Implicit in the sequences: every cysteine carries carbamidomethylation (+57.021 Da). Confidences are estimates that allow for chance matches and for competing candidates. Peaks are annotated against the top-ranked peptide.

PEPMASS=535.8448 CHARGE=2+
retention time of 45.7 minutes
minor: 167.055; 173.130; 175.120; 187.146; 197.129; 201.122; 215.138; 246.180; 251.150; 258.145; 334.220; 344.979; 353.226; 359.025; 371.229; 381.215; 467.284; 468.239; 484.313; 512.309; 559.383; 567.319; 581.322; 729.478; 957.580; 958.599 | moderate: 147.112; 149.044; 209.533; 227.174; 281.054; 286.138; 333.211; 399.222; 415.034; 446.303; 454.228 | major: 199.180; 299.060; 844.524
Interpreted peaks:
y1 +K	147.112
y2 +V	246.180
y3 +S	333.211
y4 +I	446.303
y5 +I	559.383
y7 +GI	729.478
y8 +N(deam)	844.524
y9 +I	957.580
b2 +II	227.174
b4 +N(deam)G	399.222
b5 +I	512.309
b4-H2O	381.215
a2	199.180
a4	371.229
a5	484.313
internal-IS	201.122
internal-IN(deam)G	286.138
Rank 1: IIN(deam)GIIISVK (firm)
Modifications: deamidation on N3
Elemental formula: C50H91N11O14
Calculated monoisotopic mass: 1069.6747 Da
Explained intensity: 61%
Cleavages seen: 9 of 9
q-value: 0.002
Taxon: Homo sapiens

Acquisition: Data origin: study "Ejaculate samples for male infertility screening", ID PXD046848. The sample was sourced from Homo sapiens. The sample: material: spermatozoa; clinical group: healthy normozoospermic fertile. Cleaved with trypsin. The spectra were recorded on Q Exactive HF.